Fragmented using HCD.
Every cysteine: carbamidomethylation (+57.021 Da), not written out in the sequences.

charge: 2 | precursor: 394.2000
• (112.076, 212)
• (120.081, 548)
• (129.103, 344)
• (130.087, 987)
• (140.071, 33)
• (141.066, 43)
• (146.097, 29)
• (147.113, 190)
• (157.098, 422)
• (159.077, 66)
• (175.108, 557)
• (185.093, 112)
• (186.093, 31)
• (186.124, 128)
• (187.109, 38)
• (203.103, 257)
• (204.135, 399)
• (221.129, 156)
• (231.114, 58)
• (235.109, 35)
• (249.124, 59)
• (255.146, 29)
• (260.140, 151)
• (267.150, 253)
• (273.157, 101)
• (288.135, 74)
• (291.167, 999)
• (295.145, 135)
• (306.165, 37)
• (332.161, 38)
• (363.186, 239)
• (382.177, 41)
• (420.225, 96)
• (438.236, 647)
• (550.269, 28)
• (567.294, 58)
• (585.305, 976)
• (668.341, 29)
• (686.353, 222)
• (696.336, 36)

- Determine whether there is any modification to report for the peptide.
  No, none.

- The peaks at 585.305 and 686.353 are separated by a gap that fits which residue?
  The distance between the peaks is 101.048, which fits the residue mass of threonine (T), 101.048.

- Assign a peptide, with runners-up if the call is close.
    TTFFSGK	90%

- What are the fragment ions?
  y1 (147.113) | y2 (204.135) | y3 (291.167) | y4 (438.236) | y5 (585.305) | y6 (686.353) | b2 (203.103) | y1-H2O (129.103) | y1-NH3 (130.087) | y2-H2O (186.124) | y2-NH3 (187.109) | y3-H2O (273.157) | y4-H2O (420.225) | y5-H2O (567.294) | y6-H2O (668.341) | b2-H2O (185.093) | b3-H2O (332.161) | a2 (175.108) | internal-TF-CO (221.129) | internal-TF-H2O (231.114) | internal-FS (235.109) | internal-TF (249.124) | internal-FF-CO (267.150) | internal-FF (295.145) | internal-FFS (382.177) | Imm-F (120.081)